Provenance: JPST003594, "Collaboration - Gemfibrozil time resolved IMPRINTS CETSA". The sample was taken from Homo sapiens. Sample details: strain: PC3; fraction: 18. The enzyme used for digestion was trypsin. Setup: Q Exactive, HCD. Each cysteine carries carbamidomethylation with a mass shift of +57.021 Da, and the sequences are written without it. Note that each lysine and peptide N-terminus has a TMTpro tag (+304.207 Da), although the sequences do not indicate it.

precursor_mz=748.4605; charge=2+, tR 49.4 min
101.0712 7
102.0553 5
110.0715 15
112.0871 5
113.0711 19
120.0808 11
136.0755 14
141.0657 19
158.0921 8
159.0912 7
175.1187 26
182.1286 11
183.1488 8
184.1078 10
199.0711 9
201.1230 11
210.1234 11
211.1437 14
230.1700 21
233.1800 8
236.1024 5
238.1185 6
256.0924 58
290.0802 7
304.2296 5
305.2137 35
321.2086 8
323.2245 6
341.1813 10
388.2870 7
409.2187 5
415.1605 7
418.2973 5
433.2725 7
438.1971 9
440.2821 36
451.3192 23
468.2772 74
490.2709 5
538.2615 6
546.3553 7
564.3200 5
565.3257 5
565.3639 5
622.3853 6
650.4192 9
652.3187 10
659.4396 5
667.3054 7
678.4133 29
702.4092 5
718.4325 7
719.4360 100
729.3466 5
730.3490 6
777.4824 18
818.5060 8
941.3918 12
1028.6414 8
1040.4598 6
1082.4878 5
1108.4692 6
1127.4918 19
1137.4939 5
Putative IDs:
#1 YPLVPGNK, probability 99%
Modifications: only the fixed ones
Calculated mass: 1494.9055 Da
Mass error: +0.6 ppm
Intensity explained: 44%
Bond coverage: 7 of 7
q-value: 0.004
Source protein: Putative phospholipase B-like 2 (PLBD2, Q8NHP8)
Species: Homo sapiens
Peptide ends: one end was not made by the enzyme
Order not fixed by the main ion series: none
Peak annotations:
101.0712 7 ?
102.0553 5 ?
110.0715 15 ?
112.0871 5 ?
113.0711 19 ?
120.0808 11 ?
136.0755 14 immonium Y
141.0657 19 ?
158.0921 8 ?
159.0912 7 ?
175.1187 26 ?
182.1286 11 ?
183.1488 8 ?
184.1078 10 ?
199.0711 9 ?
201.1230 11 ?
210.1234 11 ?
211.1437 14 ?
230.1700 21 ?
233.1800 8 ?
236.1024 5 ?
238.1185 6 ?
256.0924 58 ?
290.0802 7 ?
304.2296 5 ?
305.2137 35 cleaved tag
321.2086 8 ?
323.2245 6 ?
341.1813 10 ?
388.2870 7 ?
409.2187 5 ?
415.1605 7 ?
418.2973 5 ?
433.2725 7 ?
438.1971 9 ?
440.2821 36 a1
451.3192 23 y1
468.2772 74 b1
490.2709 5 ?
538.2615 6 ?
546.3553 7 ?
564.3200 5 ?
565.3257 5 b2
565.3639 5 y2
622.3853 6 y3
650.4192 9 a3
652.3187 10 ?
659.4396 5 ?
667.3054 7 ?
678.4133 29 b3
702.4092 5 y4-NH3
718.4325 7 ?
719.4360 100 y4
729.3466 5 ?
730.3490 6 ?
777.4824 18 b4
818.5060 8 y5
941.3918 12 ?
1028.6414 8 y7
1040.4598 6 ?
1082.4878 5 ?
1108.4692 6 ?
1127.4918 19 ?
1137.4939 5 ?